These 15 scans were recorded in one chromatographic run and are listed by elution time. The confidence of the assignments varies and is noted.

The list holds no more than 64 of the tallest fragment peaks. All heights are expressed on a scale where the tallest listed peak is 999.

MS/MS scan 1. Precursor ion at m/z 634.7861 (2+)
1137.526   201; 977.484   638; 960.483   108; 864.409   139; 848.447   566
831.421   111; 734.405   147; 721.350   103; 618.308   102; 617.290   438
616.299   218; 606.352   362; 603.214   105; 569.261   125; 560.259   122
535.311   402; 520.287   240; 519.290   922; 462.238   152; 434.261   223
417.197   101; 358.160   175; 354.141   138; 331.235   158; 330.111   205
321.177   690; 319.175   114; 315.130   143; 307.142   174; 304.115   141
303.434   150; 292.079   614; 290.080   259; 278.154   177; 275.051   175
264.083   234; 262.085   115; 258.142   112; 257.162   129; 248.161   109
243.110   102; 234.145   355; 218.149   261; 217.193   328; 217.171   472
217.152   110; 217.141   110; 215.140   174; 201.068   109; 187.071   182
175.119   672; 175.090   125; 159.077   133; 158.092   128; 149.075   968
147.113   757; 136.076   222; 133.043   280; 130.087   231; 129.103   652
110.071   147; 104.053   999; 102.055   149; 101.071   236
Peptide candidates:
1. MC(+57.02)ENQATISSK (99%)
Bonds covered: 10 of 10
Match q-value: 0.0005
Termini: one end was not made by the enzyme
Fragment assignments:
147.113: y1
234.145: y2
321.177: y3
434.261: y4
535.311: y5
606.352: y6
734.405: y7
848.447: y8
977.484: y9
1137.526: y10
569.261: y10^2
292.079: b2
129.103: y1-18
130.087: y1-17
831.421: y8-17
560.259: y10-18^2
264.083: a2
101.071: imm(Q)
102.055: imm(E)
104.053: imm(M)
133.043: imm(C(cam))

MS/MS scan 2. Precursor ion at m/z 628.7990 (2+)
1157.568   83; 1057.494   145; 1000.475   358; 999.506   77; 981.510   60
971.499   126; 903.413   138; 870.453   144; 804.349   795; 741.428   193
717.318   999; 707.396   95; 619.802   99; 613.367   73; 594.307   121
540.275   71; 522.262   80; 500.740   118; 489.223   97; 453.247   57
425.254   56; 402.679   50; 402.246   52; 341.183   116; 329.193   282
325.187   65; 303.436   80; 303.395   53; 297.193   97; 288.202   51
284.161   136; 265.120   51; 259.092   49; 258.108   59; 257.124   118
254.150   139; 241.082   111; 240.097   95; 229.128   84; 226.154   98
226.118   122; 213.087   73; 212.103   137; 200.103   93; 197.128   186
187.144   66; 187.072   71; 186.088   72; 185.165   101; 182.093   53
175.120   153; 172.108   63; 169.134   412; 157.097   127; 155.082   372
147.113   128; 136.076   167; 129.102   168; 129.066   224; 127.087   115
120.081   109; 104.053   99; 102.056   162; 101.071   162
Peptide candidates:
1. GAAGPVSPMC(+57.02)PGR (99%)
Bonds covered: 9 of 12
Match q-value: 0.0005
Termini: one end was not made by the enzyme
Fragment assignments:
175.120: y1
329.193: y3
489.223: y4
717.318: y6
804.349: y7
402.679: y7^2
903.413: y8
1000.475: y9
500.740: y9^2
1057.494: y10
129.066: b2
200.103: b3
257.124: b4
453.247: b6
540.275: b7
182.093: b3-18
522.262: b7-18
101.071: a2
172.108: a3
229.128: a4
425.254: a6
127.087: GP-28 internal
155.082: GP internal
169.134: PV-28 internal
197.128: PV internal
226.118: AGP internal
254.150: GPV internal
284.161: PVS internal
325.187: AGPV internal
341.183: GPVS internal
104.053: imm(M)

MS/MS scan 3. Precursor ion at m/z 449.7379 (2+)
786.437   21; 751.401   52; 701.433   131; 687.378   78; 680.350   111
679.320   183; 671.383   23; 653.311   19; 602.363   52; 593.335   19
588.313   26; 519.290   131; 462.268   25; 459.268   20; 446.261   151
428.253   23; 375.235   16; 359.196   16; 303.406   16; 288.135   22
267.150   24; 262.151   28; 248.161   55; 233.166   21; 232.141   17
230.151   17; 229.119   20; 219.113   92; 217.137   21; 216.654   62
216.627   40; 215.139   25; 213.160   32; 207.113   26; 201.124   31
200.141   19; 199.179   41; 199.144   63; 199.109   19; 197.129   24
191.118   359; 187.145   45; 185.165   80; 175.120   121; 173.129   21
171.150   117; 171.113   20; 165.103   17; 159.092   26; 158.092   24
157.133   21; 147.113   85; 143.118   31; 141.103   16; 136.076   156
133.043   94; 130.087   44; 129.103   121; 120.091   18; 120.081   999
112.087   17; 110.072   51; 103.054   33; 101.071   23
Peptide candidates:
1. FASFPTTK (99%)
Bonds covered: 6 of 7
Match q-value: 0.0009
Termini: one end was not made by the enzyme
Fragment assignments:
147.113: y1
248.161: y2
446.261: y4
593.335: y5
751.401: y7
219.113: b2
129.103: y1-18
130.087: y1-17
230.151: y2-18
428.253: y4-18
288.135: b3-18
191.118: a2
171.113: PT-28 internal
199.109: PT internal
120.081: imm(F)

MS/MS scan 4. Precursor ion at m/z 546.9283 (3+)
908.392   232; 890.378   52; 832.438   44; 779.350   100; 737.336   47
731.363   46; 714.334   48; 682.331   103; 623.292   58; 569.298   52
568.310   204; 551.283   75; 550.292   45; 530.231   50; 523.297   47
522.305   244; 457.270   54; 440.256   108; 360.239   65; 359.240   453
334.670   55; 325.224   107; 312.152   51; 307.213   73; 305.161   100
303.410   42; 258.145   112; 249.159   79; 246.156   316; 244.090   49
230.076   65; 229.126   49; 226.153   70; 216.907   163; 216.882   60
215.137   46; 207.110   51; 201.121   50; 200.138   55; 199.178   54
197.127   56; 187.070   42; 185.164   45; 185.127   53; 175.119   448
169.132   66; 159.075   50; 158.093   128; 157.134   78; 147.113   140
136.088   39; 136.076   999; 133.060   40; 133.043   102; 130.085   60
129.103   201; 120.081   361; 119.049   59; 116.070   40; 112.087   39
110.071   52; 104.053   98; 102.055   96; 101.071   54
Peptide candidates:
1. KPVDQYED(-18.01)C(+57.02)YLAR (85%)
2. KPVDQYE(-18.01)DC(+57.02)YLAR (5%)
These differ only in where the modification sits.
Bonds covered: 11 of 12
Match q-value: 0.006
Fragment assignments, taking the likeliest candidate:
175.119: y1
246.156: y2
359.240: y3
522.305: y4
682.331: y5
779.350: y6
908.392: y7
226.153: b2
325.224: b3
440.256: b4
568.310: b5
731.363: b6
158.093: y1-17
229.126: y2-17
890.378: y7-18
307.213: b3-18
550.292: b5-18
551.283: b5-17
157.134: LA-28 internal
169.132: PV-28 internal
185.127: LA internal
197.127: PV internal
101.071: imm(Q)
102.055: imm(E)
112.087: imm(R-17)
133.043: imm(C(cam))
136.076: imm(Y)

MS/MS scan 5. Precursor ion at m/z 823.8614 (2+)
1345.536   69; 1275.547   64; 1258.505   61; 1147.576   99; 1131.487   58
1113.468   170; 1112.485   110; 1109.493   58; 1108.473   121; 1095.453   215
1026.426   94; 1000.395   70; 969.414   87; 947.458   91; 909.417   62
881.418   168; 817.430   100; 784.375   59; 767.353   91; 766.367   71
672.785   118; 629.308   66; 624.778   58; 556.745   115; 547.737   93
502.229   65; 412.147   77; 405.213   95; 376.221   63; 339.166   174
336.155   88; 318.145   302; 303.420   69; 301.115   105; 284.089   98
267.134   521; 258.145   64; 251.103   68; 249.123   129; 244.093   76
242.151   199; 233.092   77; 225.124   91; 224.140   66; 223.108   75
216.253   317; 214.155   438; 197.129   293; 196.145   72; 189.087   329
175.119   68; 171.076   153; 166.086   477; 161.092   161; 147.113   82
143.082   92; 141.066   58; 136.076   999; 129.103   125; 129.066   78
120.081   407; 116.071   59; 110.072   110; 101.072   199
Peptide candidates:
1. QLNYQHSDGSYSTF (90%)
Bonds covered: 5 of 13
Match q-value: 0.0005
Termini: one end was not made by the enzyme
Fragment assignments:
166.086: y1
267.134: y2
1000.395: y9
242.151: b2
784.375: b6
249.123: y2-18
336.155: y3-18
224.140: b2-18
225.124: b2-17
339.166: b3-17
502.229: b4-17
629.308: b5-18
766.367: b6-18
767.353: b6-17
969.414: b8-17
1026.426: b9-17
1112.485: b10-18
1113.468: b10-17
556.745: b10-18^2
1275.547: b11-18
101.072: a1
214.155: a2
161.092: ST-28 internal
171.076: ST-18 internal
189.087: ST internal
223.108: SY-28 internal
233.092: SY-18 internal
251.103: SY internal
110.072: imm(H)
120.081: imm(F)
136.076: imm(Y)

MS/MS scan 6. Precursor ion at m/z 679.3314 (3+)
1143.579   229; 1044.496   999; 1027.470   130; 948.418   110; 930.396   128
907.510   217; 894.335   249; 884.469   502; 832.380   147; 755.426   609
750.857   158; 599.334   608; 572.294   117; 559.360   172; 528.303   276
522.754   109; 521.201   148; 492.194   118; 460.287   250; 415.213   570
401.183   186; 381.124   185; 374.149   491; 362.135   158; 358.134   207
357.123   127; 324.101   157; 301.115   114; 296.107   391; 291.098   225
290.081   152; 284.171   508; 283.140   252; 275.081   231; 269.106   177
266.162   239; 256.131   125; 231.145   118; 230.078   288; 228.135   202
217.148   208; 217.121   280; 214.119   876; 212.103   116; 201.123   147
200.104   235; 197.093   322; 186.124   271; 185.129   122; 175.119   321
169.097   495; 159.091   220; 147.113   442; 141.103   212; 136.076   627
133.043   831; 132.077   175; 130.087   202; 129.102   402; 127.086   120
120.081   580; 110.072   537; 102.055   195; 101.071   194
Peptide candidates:
1. (+27.99)-DFASC(+57.02)HLAQAPNHVVVSR (40%)
Fragment assignments:
175.119: y1
460.287: y4
559.360: y5
907.510: y8
291.098: b2
362.135: b3
101.071: imm(Q)
110.072: imm(H)
120.081: imm(F)
133.043: imm(C(cam))

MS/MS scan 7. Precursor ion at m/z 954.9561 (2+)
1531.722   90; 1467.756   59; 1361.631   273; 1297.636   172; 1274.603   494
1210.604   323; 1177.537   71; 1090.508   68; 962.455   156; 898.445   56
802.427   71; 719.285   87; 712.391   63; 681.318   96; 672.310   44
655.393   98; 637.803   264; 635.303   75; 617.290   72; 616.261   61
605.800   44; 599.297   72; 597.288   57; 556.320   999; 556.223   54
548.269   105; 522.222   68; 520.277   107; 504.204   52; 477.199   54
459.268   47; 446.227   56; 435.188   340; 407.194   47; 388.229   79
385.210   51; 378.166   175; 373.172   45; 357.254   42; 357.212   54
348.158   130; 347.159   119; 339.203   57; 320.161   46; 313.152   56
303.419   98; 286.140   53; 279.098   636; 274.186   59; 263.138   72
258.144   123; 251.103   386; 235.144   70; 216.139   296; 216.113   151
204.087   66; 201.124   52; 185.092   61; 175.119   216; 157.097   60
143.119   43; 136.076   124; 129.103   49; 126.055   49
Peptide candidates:
1. DYVGLSPSQC(+57.02)M(+15.99)VPANVR (99%)
Bonds covered: 15 of 16
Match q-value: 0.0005
Termini: one end was not made by the enzyme
Fragment assignments:
175.119: y1
274.186: y2
388.229: y3
459.268: y4
556.320: y5
655.393: y6
802.427: y7
962.455: y8
1090.508: y9
1177.537: y10
1274.603: y11
637.803: y11^2
1361.631: y12
681.318: y12^2
1531.722: y14
279.098: b2
378.166: b3
435.188: b4
548.269: b5
635.303: b6
1210.604: y11-64
605.800: y11-64^2
1297.636: y12-64
672.310: y12-18^2
617.290: b6-18
251.103: a2
407.194: a4
520.277: a5
129.103: VG-28 internal
157.097: VG internal
185.092: SP internal
201.124: LS internal
235.144: YV-28 internal
258.144: GLS internal
263.138: YV internal
313.152: PSQ internal
320.161: YVG internal
357.212: VGLS internal
385.210: LSPS internal
719.285: PSQC(+57.02)M(+15.99)V internal
136.076: imm(Y)

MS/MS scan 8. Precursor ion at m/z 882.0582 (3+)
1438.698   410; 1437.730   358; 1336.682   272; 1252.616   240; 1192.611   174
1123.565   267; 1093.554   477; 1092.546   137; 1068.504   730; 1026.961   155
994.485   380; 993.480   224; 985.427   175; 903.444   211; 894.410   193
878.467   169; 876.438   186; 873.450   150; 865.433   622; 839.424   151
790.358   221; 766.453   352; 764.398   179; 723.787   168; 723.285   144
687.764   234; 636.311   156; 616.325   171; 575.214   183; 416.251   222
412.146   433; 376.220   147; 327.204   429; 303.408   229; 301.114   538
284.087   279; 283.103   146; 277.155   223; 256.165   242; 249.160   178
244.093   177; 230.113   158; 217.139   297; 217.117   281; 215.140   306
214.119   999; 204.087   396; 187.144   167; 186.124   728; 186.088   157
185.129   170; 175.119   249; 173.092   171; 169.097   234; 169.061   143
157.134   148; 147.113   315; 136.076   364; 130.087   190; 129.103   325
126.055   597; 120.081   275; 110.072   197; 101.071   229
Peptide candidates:
1. QGDQYSC(+57.02)MVGHEALPMN(+203.08)FTQK (35%)
Fragment assignments:
147.113: y1
376.220: y3
1068.504: y7
1252.616: y9
903.444: y14^2
1026.961: y16^2
186.088: b2
301.114: b3
129.103: y1-18
130.087: y1-17
169.061: b2-17
283.103: b3-18
284.087: b3-17
412.146: b4-17
575.214: b5-17
687.764: b12-18^2
723.285: b13-18^2
101.071: a1
110.072: imm(H)
120.081: imm(F)
136.076: imm(Y)
723.787: b13-18^2 13C

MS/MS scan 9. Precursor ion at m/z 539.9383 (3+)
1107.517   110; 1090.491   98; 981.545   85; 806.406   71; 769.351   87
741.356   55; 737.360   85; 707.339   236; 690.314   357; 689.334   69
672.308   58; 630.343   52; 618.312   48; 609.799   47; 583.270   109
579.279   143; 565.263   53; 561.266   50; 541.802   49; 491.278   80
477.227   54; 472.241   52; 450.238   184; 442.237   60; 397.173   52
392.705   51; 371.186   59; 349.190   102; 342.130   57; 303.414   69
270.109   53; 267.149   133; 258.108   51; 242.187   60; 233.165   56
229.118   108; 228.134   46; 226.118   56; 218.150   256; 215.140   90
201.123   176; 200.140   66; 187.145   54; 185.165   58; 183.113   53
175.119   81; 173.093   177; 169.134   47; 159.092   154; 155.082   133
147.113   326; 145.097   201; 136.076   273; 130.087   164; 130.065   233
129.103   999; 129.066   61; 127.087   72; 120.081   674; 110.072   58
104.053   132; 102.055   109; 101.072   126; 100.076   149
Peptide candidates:
1. ATD(-18.01)LKDWVQETMAK (75%)
2. AT(-18.01)DLKDWVQETMAK (10%)
These differ only in where the modification sits.
Fragment assignments, taking the likeliest candidate:
147.113: y1
218.150: y2
349.190: y3
450.238: y4
579.279: y5
707.339: y6
806.406: y7
1107.517: y9
618.312: y10^2
173.093: b2
270.109: b3
129.103: y1-18
130.087: y1-17
200.140: y2-18
201.123: y2-17
561.266: y5-18
689.334: y6-18
690.314: y6-17
1090.491: y9-17
609.799: y10-17^2
155.082: b2-18
145.097: a2
228.134: VQ internal
242.187: LK internal
258.108: QE internal
101.072: imm(Q)
102.055: imm(E)
104.053: imm(M)
159.092: imm(W)

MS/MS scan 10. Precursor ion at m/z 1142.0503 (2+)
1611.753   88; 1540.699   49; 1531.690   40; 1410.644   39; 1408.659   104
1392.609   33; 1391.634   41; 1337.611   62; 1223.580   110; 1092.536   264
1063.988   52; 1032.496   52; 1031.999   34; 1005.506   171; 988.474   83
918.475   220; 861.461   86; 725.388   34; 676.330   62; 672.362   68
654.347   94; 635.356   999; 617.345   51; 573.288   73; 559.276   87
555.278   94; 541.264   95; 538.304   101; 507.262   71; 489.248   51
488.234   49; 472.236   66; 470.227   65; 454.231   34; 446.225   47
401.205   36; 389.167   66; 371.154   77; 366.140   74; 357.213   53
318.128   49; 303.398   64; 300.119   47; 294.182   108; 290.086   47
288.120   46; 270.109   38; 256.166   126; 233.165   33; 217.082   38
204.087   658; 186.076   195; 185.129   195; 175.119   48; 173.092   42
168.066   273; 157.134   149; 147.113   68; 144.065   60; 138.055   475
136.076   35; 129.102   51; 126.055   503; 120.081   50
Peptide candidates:
1. AIATDTVAN(+203.08)MSSGPEPPFFK (90%)
Bonds covered: 15 of 19
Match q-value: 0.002
Fragment assignments:
147.113: y1
294.182: y2
538.304: y4
635.356: y5
918.475: y8
1005.506: y9
1092.536: y10
1223.580: y11
1540.699: y12
185.129: b2
256.166: b3
357.213: b4
472.236: b5
573.288: b6
672.362: b7
129.102: y1-18
988.474: y9-17
454.231: b5-18
555.278: b6-18
654.347: b7-18
725.388: b8-18
157.134: a2
173.092: AT internal
217.082: TD internal
270.109: ATD-18 internal
288.120: ATD internal
300.119: TDT-18 internal
318.128: TDT internal
371.154: SGPE internal
389.167: AN(+203.08) internal
401.205: IATD internal
488.234: VAN(+203.08) internal
489.248: PPFF internal
120.081: imm(F)

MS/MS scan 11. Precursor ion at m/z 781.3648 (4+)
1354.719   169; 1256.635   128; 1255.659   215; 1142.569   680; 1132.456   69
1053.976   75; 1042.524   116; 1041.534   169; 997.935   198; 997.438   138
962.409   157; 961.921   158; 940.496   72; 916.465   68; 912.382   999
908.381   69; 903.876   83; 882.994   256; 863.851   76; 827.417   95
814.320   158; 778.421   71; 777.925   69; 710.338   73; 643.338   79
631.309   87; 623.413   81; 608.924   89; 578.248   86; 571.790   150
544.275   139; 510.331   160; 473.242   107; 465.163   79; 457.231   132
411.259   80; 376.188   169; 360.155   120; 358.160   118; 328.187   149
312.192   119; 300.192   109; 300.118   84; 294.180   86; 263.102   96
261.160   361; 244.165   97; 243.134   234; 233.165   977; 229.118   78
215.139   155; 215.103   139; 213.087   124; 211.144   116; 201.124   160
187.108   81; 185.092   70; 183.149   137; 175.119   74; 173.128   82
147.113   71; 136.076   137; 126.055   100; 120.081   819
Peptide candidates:
1. VDLEISPDFLAVPVGGHEN(+0.98)SHC(+57.02)IC(+57.02)GNER (80%)
Fragment assignments:
175.119: y1
908.381: y7
1132.456: y9
814.320: y14^2
863.851: y15^2
912.382: y16^2
961.921: y17^2
997.438: y18^2
1053.976: y19^2
215.103: b2
328.187: b3
457.231: b4
903.876: y16-17^2
187.108: a2
300.192: a3
300.118: SPD internal
358.160: DLE internal
360.155: PDF internal
376.188: DFL internal
473.242: PDFL internal
544.275: PDFLA internal
120.081: imm(F)
997.935: y18^2 13C

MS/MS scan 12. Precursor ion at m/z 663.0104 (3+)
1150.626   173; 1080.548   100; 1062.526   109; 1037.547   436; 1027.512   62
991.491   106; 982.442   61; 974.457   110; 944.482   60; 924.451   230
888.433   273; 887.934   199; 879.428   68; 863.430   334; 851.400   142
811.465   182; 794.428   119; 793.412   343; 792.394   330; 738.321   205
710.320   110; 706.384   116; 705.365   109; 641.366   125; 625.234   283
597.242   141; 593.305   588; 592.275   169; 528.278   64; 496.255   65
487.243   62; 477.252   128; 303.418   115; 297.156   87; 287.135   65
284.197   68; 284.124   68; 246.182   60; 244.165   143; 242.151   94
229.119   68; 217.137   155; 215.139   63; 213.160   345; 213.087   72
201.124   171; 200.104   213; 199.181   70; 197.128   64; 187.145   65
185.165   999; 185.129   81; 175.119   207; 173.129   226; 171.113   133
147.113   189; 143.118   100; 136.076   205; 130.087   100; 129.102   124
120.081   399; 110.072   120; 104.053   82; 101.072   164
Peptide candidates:
1. VLFDGD(-18.01)AHILMSIPSSFR (45%)
2. VLFD(-18.01)GDAHILMSIPSSFR (40%)
These differ only in where the modification sits.
Fragment assignments, taking the likeliest candidate:
175.119: y1
496.255: y4
593.305: y5
297.156: y5^2
706.384: y6
793.412: y7
924.451: y8
1037.547: y9
1150.626: y10
887.934: y16^2
944.482: y17^2
213.160: b2
879.428: y16-17^2
185.165: a2
173.129: SI-28 internal
201.124: SI internal
104.053: imm(M)
110.072: imm(H)
120.081: imm(F)
888.433: y16^2 13C

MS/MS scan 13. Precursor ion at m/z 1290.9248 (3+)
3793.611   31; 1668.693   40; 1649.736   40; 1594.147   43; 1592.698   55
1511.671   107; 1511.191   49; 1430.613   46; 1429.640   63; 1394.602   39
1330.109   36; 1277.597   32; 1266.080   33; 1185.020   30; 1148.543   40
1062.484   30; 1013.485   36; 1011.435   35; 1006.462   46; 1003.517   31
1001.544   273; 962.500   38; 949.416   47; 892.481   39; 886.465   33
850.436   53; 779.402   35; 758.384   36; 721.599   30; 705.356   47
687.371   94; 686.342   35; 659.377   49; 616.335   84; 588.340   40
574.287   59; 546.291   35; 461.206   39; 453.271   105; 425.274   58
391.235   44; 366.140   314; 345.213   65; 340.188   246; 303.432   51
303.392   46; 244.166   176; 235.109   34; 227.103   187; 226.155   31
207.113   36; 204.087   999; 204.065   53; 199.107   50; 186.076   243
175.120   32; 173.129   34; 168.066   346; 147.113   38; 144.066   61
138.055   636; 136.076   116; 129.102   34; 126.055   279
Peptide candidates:
1. YAPELLYYAEQYNEILTQC(+57.02)C(+57.02)AEADKESC(+57.02)LTPK (99%)
Bonds covered: 16 of 31
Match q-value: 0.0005
Termini: one end was not made by the enzyme
Fragment assignments:
147.113: y1
244.166: y2
345.213: y3
705.356: y6
962.500: y8
1148.543: y10
1277.597: y11
1668.693: y14
949.416: y16^2
1062.484: y18^2
1429.640: y24^2
1511.191: y25^2
1592.698: y26^2
235.109: b2
461.206: b4
574.287: b5
687.371: b6
850.436: b7
1013.485: b8
129.102: y1-18
226.155: y2-18
207.113: a2
546.291: a5
659.377: a6
136.076: imm(Y)

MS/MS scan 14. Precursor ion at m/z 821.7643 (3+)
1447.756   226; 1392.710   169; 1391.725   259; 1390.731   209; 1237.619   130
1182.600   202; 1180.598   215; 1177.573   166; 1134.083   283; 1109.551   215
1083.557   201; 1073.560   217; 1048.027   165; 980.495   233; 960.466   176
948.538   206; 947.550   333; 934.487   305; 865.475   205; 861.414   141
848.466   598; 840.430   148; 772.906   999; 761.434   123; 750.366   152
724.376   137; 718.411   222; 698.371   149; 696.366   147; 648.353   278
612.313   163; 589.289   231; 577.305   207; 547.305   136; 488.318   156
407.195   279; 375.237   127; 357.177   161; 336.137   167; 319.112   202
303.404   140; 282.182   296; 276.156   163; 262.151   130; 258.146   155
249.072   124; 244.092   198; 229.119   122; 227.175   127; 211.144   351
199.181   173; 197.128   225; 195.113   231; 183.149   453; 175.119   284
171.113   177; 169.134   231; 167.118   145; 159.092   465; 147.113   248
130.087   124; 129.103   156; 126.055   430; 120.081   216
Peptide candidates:
1. VPTANLENVLPLAEDFTEILSR and a sodium ion in place of a proton (+21.982 Da), position not fixed by the fragments (90%)
Fragment assignments:
175.119: y1
262.151: y2
375.237: y3
488.318: y4
718.411: y6
865.475: y7
980.495: y8
1109.551: y9
1180.598: y10
1390.731: y12
934.487: y16^2
1048.027: y18^2
1083.557: y19^2
1134.083: y20^2
1182.600: y21^2
197.128: b2
861.414: b8
960.466: b9
1073.560: b10
848.466: y7-17
169.134: a2
282.182: PLA internal
120.081: imm(F)
1391.725: y12 13C

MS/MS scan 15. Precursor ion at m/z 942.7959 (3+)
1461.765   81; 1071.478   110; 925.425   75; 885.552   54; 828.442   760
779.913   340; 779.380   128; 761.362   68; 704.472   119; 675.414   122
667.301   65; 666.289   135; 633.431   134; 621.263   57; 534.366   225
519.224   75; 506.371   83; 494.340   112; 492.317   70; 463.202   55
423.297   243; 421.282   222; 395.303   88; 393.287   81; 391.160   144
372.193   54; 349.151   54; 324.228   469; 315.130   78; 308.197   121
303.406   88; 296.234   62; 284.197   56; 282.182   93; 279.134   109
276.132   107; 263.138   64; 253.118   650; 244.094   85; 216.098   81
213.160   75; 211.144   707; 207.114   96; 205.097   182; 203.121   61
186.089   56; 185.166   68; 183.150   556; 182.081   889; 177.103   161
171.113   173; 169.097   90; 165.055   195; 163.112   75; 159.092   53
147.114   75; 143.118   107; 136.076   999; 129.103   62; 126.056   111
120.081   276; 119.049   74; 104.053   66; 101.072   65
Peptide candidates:
1. GFADQFLYEYSSNYGQAPLPLLVAY (90%)
Bonds covered: 11 of 24
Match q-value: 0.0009
Termini: one end was not made by the enzyme
Fragment assignments:
182.081: y1
253.118: y2
675.414: y6
885.552: y8
205.097: b2
276.132: b3
391.160: b4
519.224: b5
666.289: b6
779.380: b7
1071.478: b9
761.362: b7-18
925.425: b8-17
177.103: a2
282.182: APL internal
284.197: LVA internal
308.197: PLP internal
315.130: ADQ internal
324.228: LPL internal
349.151: YGQ internal
421.282: PLPL internal
423.297: PLLV internal
534.366: PLPLL internal
633.431: PLPLLV internal
101.072: imm(Q)
120.081: imm(F)
136.076: imm(Y)

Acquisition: Organisms in this study: Homo sapiens and Mus musculus. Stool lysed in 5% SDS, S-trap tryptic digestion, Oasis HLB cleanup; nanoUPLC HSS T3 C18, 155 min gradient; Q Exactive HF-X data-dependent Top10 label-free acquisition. Enzymatic digestion was performed using trypsin. Fragmentation = HCD.